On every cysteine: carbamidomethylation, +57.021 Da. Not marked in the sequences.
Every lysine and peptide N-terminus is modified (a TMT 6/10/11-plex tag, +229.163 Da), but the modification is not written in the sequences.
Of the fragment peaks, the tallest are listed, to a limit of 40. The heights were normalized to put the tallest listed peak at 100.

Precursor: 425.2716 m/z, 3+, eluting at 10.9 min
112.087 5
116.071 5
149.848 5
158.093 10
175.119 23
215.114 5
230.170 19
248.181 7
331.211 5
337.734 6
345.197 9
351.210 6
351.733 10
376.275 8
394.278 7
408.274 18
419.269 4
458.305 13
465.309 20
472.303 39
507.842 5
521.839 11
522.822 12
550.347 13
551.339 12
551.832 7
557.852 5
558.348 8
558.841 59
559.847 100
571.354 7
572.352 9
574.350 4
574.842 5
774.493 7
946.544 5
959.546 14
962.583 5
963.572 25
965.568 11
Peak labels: {"472.30": "b4++", "175.12": "y1", "465.31": "y6++", "230.17": "tag ion", "408.27": "b3++", "550.35": "b6++", "521.84": "b5++", "158.09": "y1-NH3", "351.73": "b2++", "345.20": "b1", "572.35": "y5", "112.09": "imm. R-NH3", "331.21": "y3", "215.11": "y2-NH3", "419.27": "parent-H2O+++"}
Sequences that fit: {"DKLQVGR": 0.99}
Formula: C50[13C]8H102N14[15N]2O15
Theoretical neutral mass: 1272.7920 Da
Bonds covered: 6 of 6
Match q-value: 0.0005

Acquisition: The sample comes from Chlamydomonas reinhardtii. Digestion protease: trypsin. Fragmentation by HCD; spectra measured on Orbitrap Fusion.